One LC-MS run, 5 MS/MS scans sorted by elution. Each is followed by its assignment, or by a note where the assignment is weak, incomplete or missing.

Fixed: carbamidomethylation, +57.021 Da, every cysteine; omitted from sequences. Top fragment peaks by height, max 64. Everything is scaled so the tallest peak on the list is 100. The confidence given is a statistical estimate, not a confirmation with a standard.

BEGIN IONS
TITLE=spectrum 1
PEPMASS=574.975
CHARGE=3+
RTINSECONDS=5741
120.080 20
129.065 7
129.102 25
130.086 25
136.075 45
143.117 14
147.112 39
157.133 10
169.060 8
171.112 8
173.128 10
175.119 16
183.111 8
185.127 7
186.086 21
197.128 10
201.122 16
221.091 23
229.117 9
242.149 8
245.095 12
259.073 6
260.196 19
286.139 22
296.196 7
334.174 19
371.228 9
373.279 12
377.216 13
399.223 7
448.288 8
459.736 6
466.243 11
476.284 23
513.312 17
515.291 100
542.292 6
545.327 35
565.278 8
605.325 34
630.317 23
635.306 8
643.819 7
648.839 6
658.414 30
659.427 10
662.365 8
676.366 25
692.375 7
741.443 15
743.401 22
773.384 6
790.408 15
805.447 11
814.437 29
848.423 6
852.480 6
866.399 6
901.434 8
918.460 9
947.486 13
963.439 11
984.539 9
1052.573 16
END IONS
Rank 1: K[+14.0157]AYVEANQM[+15.9949]LGDLIK
Chance of being right: 90%
Observed mass: 1721.903 Da
Interpreted peaks:
mz,ion
129.102,y1-H2O
130.086,y1-NH3
136.075,imm(Y)
147.112,y1
197.128,b2-NH3
260.196,y2
286.139,internal LGD
334.174,internal AYV
373.279,y3
377.216,b3
399.223,internal LGDL
448.288,a4
459.736,b8++
476.284,b4
545.327,y5
605.325,b5
658.414,y6
676.366,b6
741.443,y7-CH4SO
773.384,b7-NH3
790.408,b7
805.447,y7
901.434,b8-NH3
918.460,b8

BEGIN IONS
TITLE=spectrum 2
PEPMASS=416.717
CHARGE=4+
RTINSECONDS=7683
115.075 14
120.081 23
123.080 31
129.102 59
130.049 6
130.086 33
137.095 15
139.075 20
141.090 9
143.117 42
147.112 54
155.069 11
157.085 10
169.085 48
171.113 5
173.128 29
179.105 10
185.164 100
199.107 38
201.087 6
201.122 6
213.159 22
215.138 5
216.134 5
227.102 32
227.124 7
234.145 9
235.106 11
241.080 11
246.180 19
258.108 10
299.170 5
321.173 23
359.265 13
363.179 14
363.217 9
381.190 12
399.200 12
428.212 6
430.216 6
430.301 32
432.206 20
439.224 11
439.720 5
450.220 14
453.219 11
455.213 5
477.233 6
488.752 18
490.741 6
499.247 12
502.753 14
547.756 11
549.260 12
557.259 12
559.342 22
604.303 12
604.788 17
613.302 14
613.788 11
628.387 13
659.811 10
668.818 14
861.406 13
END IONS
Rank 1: LVPELDTVVPLESSK plus a calcium ion in place of two protons (+37.947 Da), site not determined
Chance of being right: 40%
Observed mass: 1662.839 Da
Interpreted peaks:
mz,ion
129.102,y1-H2O
130.086,y1-NH3
147.112,y1
185.164,a2
213.159,b2
216.134,y2-H2O
234.145,y2
321.173,y3
432.206,y4-H2O
450.220,y4
547.756,y10-H2O++
604.303,y11-H2O++
604.788,y11-NH3++
613.302,y11++
668.818,y12-H2O++

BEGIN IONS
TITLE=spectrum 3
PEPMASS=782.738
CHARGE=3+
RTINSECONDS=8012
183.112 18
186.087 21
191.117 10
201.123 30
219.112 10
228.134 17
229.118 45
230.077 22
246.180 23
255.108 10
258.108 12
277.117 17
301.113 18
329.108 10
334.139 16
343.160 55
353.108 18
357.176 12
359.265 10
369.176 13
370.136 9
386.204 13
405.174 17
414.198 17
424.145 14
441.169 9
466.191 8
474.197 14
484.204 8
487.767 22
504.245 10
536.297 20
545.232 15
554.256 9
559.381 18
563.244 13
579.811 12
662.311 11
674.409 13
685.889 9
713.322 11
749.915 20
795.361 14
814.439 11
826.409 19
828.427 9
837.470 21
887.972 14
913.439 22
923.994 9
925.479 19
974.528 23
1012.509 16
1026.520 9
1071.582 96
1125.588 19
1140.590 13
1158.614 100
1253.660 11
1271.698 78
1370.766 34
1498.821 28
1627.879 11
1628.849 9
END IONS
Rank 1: LDNASAFQ[+0.9840]GAVISPHYDSLLVK
Chance of being right: 99%
Observed mass: 2345.192 Da
Interpreted peaks:
mz,ion
186.087,internal NA
191.117,internal AF-CO
201.123,a2
219.112,internal AF
228.134,internal GAV
229.118,b2
230.077,internal DN
246.180,y2
258.108,internal Q[+0.9840]GA
277.117,internal FQ[+0.9840]
301.113,internal DNA
334.139,internal FQ[+0.9840]G
343.160,b3
357.176,internal Q[+0.9840]GAV
359.265,y3
386.204,a4
405.174,internal AFQ[+0.9840]G
414.198,b4
484.204,b5-NH3
487.767,y8++
536.297,y9++
554.256,b6-H2O
559.381,y5
579.811,y10++
674.409,y6
685.889,y12++
713.322,internal PHYDSL
749.915,y14++
814.439,y15++
837.470,y7
887.972,y16++
974.528,y8
1071.582,y9
1158.614,y10
1271.698,y11
1370.766,y12
1498.821,y14
1627.879,y15

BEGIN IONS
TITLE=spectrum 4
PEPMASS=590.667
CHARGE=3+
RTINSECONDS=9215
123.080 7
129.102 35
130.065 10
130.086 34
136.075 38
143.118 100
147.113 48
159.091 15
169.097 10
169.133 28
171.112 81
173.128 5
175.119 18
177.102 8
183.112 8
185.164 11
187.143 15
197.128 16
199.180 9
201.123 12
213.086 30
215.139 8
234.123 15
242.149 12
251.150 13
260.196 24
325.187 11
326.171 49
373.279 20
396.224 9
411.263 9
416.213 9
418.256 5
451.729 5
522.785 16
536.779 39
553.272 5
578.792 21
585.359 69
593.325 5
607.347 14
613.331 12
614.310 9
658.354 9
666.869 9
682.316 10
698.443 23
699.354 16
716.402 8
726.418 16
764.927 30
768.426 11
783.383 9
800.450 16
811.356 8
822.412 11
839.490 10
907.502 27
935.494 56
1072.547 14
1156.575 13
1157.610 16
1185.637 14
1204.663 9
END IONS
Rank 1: unassigned
Observed mass: 1768.979 Da

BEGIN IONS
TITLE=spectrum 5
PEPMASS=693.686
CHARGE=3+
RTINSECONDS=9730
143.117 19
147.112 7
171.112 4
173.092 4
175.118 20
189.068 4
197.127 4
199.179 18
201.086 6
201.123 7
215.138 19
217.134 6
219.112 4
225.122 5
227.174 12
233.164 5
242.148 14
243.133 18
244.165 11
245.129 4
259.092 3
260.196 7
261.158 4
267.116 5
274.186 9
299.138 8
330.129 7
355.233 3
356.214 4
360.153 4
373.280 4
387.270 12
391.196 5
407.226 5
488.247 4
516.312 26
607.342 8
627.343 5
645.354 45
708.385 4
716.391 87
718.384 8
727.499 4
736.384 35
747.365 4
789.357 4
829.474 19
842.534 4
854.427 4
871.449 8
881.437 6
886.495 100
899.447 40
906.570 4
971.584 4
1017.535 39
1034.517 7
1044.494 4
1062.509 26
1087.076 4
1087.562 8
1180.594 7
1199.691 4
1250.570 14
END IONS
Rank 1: TK[+14.0157]YSLEYYMGLAEELVR
Chance of being right: 85%
Observed mass: 2078.036 Da
Interpreted peaks:
mz,ion
143.117,internal GL-CO
171.112,internal GL
173.092,internal AE-CO
175.118,y1
189.068,internal MG
201.086,internal AE
201.123,internal SL
215.138,internal LE-CO
225.122,internal LE-H2O
242.148,internal GLA
243.133,internal LE
244.165,b2
259.092,internal EE
274.186,y2
330.129,internal AEE
387.270,y3
407.226,b3
516.312,y4
607.342,b5
627.343,y5-H2O
645.354,y5
708.385,a6
716.391,y6
736.384,b6
829.474,y7
871.449,a7
881.437,b7-H2O
886.495,y8
899.447,b7
1017.535,y9
1034.517,a8
1044.494,b8-H2O
1062.509,b8
1180.594,y10
1250.570,b10

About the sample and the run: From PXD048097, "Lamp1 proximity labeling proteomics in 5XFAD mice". The material is from Mus musculus. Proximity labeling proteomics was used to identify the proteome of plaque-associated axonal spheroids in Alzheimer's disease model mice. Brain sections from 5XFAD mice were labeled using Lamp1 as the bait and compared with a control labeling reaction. Conditions of this sample: treatment: proximity labeling with Lamp1 bait. Cleavage enzyme: trypsin. The spectra come from Q Exactive, and fragmentation was by HCD.